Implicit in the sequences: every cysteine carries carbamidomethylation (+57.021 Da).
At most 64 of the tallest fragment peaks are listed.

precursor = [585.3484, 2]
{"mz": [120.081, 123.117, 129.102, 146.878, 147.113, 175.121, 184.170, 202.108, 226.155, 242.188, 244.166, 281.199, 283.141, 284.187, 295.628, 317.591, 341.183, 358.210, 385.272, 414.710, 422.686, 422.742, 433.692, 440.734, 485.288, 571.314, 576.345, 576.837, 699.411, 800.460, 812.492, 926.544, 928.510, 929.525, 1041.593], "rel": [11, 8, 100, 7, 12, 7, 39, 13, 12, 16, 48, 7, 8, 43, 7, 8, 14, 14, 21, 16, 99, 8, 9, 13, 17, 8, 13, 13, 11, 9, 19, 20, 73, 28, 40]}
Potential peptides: {"KLGATDLINPK": 0.99}
PTMs: none
Matched intensity: 53%
Cleavages seen: 7 of 10
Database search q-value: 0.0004
Measured neutral mass: 1168.682 Da
Order taken from the database: G3-A4, T5-L7
Peak assignments:
147.11 y(1)
244.17 y(2)
358.21 y(3)
800.46 y(7)
928.51 y(9)
1041.59 y(10)
242.19 b(2)
699.41 b(7)
812.49 b(8)
926.54 b(9)
129.10 y(1)-H2O
226.16 y(2)-H2O
341.18 y(3)-NH3
281.20 b(3)-H2O
576.35 prec-H2O++
576.84 prec-NH3++

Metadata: Digest: trypsin. Recorded with HCD fragmentation (instrument: LTQ Orbitrap Elite).